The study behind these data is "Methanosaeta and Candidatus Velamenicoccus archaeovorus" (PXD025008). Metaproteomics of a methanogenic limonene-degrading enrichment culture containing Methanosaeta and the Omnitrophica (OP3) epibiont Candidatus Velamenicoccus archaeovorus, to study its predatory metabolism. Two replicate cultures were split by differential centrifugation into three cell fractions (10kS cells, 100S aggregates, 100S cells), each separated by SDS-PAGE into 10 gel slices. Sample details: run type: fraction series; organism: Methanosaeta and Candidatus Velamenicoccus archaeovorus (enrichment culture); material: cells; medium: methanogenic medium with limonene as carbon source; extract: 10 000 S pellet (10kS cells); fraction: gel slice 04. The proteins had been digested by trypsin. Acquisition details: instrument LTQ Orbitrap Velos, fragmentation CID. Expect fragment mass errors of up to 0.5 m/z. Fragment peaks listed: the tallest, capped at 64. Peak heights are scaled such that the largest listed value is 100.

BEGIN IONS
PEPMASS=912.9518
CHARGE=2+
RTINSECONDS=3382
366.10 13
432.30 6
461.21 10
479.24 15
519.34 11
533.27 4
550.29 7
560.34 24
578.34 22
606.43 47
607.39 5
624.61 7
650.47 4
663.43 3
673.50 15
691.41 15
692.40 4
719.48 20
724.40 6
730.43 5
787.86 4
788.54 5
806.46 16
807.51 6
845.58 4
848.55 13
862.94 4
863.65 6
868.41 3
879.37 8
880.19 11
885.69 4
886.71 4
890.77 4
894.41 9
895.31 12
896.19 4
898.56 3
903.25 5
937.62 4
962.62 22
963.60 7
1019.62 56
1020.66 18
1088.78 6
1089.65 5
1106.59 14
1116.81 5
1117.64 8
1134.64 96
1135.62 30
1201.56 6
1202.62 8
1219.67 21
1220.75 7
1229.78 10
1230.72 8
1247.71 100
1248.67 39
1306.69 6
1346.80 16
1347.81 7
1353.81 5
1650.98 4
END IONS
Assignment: SYDLVLN(deam)GNEISSGSIR, probability 0.99
Modifications: deamidation on N7
Theoretical neutral mass: 1823.8901 Da
Precursor mass error: -0.6 ppm
Backbone bonds with an ion: 12 of 16
Measured neutral mass: 1823.889 Da
Peak identities: 1247.71 -> y12+, 1134.64 -> y11+, 1019.62 -> y10+, 606.43 -> y6+, 1248.67 -> y12+ isotope, 1135.62 -> y11+ isotope, 560.34 -> b5-H2O+, 962.62 -> y9+, 578.34 -> b5+, 1219.67 -> b11+, 719.48 -> y7+, 1020.66 -> y10+ isotope, 1346.80 -> y13+, 806.46 -> b7+, 691.41 -> b6+, 673.50 -> b6-H2O+, 479.24 -> b4+, 1106.59 -> b10+, 848.55 -> y8+, 366.10 -> b3+, 519.34 -> y5+, 461.21 -> b4-H2O+, 1229.78 -> y12-H2O+, 1117.64 -> y11-NH3+, 1202.62 -> b11-NH3+, 1220.75 -> b11+ isotope, 963.60 -> y9+ isotope, 550.29 -> a5+, 624.61 -> y12++, 1347.81 -> y13+ isotope, 1201.56 -> b11-H2O+, 1306.69 -> b12+, 432.30 -> y4+, 807.51 -> b7+ isotope, 788.54 -> b7-H2O+, 607.39 -> y6+ isotope, 730.43 -> y14++, 1650.98 -> b16+, 845.58 -> b8-H2O+, 692.40 -> b6+ isotope, 663.43 -> a6+